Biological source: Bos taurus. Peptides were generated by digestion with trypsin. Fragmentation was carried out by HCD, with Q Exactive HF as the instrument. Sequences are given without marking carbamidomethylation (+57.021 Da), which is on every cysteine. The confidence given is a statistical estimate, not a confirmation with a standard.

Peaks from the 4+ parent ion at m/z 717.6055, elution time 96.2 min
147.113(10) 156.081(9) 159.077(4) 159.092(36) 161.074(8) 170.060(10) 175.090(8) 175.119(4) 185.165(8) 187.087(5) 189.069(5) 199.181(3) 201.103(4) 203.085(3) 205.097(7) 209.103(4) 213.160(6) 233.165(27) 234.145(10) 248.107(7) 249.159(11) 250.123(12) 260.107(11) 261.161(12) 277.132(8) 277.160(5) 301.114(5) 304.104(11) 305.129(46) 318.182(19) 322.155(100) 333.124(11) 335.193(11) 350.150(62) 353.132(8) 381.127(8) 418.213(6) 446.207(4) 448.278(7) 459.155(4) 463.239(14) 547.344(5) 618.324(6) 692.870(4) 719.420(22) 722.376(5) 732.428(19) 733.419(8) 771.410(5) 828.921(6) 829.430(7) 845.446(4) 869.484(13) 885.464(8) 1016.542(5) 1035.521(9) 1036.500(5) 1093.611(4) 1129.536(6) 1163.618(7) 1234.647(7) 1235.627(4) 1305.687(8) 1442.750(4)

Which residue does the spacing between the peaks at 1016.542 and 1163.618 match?
For a gap of 147.076, the match is phenylalanine (F), with residue mass 147.068.

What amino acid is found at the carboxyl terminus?
K (lysine).

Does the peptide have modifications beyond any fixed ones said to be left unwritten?
No, nothing to report.

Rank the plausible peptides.
WYLFGMGNEIDVHAAFFHGQVLTSK [0.99]

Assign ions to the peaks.
147.113 [y1]; 234.145 [y2]; 335.193 [y3]; 448.278 [y4]; 547.344 [y5]; 732.428 [y7]; 869.484 [y8]; 1016.542 [y9]; 1163.618 [y10]; 1234.647 [y11]; 1305.687 [y12]; 1442.750 [y13]; 771.410 [y14^2]; 828.921 [y15^2]; 885.464 [y16^2]; 1035.521 [y19^2]; 1129.536 [y21^2]; 350.150 [b2]; 463.239 [b3]; 322.155 [a2]; 161.074 [GM-CO internal]; 185.165 [VL-CO internal]; 189.069 [GM internal]; 205.097 [FG internal]; 209.103 [HA internal]; 213.160 [VL internal]; 233.165 [LF-CO internal]; 261.161 [LF internal]; 301.114 [GNE internal]; 318.182 [LFG internal]; 159.092 [W immonium]; 829.430 [y15^2 M+1]

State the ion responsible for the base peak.
Ion: a2. m/z: 322.155. Corresponds to the first 2 residues (WY), charge 1+, minus CO.

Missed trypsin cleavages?
The peptide contains none.

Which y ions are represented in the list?
y1, y2, y3, y4, y5, y7, y8, y9, y10, y11, y12, y13, y14, y15, y16, y19 and y21.

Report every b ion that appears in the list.
b2 and b3.